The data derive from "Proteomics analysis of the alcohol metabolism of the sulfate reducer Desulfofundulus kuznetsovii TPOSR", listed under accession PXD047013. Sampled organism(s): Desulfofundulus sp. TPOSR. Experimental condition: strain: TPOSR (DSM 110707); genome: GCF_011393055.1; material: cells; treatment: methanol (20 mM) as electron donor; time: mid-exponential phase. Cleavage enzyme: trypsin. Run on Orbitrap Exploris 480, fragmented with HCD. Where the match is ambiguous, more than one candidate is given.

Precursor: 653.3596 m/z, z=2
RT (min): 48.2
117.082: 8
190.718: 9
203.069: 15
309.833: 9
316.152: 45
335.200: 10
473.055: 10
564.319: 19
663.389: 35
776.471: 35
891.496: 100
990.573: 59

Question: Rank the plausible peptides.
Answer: SDIVDIVEIFR
Reliability: 99%

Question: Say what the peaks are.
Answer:
891.496	y7
990.573	y8
316.152	b3
776.471	y6
663.389	y5
564.319	y4
203.069	b2